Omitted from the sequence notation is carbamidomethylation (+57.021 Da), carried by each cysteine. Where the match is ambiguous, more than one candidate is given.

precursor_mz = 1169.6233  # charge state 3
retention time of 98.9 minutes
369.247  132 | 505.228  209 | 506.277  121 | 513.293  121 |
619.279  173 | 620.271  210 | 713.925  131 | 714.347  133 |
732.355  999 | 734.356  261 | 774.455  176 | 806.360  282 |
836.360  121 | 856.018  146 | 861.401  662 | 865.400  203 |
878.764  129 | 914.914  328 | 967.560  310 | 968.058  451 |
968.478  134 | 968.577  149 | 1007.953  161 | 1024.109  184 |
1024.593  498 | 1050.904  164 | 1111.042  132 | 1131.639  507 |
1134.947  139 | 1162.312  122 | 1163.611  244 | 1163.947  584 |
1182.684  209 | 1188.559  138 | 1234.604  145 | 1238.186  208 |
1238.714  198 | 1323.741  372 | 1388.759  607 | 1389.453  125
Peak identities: 732.355: b6+, 861.401: b7+, 1163.947: parent-NH3+++, 1131.639: y21++, 1024.593: y9+, 968.058: y18++ M+1, 1323.741: y25++, 967.560: y18++, 1163.611: parent-H2O+++, 505.228: b4+, 1238.186: y23++, 1024.109: y19++, 774.455: y7+, 619.279: b5+, 714.347: b6-H2O+
ID: LDEFNIEGNNVSQLPEGLLSSLIHLNTISLAR (confidence 90%)
Mods: none
Calculated mass: 3505.8417 Da
Precursor mass error: +1.8 ppm
Cleavages seen: 10 of 31
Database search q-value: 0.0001
Order taken from the database: L1-F4, G8-N9, N10-V11, S12-Q13, P15-I23, H24-L25, N26-R32

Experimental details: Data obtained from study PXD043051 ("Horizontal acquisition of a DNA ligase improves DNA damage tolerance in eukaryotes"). Organism: Adineta vaga. Experimental condition: material: whole animal soluble protein extract. Digestion: trypsin. Recorded on timsTOF Pro.